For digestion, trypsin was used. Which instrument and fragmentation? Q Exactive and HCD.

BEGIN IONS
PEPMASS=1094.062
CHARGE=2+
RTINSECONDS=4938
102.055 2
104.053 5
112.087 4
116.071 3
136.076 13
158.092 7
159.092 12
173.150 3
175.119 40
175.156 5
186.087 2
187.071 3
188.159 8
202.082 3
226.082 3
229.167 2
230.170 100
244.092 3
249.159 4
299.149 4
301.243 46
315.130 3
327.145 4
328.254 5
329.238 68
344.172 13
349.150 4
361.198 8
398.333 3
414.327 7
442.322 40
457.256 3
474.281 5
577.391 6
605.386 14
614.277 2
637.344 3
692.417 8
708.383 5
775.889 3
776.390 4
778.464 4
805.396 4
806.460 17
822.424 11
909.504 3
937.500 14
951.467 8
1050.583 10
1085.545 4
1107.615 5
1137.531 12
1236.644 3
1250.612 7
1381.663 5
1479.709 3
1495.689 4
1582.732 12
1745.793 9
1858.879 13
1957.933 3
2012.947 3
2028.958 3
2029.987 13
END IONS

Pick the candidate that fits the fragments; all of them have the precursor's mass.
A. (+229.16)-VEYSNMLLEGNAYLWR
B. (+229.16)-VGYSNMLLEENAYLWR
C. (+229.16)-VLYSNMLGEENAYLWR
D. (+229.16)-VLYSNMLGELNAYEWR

C fits best.

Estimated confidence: high, 99%
Peak assignments: 230.17 -> intact tag, 329.24 -> b1, 301.24 -> a1, 175.12 -> y1, 442.32 -> b2, 806.46 -> b5, 605.39 -> b3, 937.50 -> b6, 136.08 -> imm. Y, 1858.88 -> y15, 344.17 -> y2-NH3, 159.09 -> imm. W, 1137.53 -> y9, 1582.73 -> y13, 822.42 -> y6, 1050.58 -> b7, 1745.79 -> y14, 361.20 -> y2, 692.42 -> b4, 951.47 -> y7, 1250.61 -> y10, 414.33 -> a2, 158.09 -> y1-NH3, 577.39 -> a3, 1381.66 -> y11, 708.38 -> y5, 474.28 -> y3, 1107.62 -> b8, 104.05 -> imm. M, 805.40 -> y6-NH3, 1495.69 -> y12, 1085.55 -> prec-NH3(2+), 778.46 -> a5, 112.09 -> imm. R-NH3, 349.15 -> internal NAY, 202.08 -> internal SN, 637.34 -> y4, 244.09 -> internal EN, 315.13 -> internal ENA, 1236.64 -> b9, 226.08 -> internal EN-H2O, 457.26 -> y3-NH3, 909.50 -> a6, 187.07 -> internal GE, 102.06 -> imm. E, 186.09 -> internal NA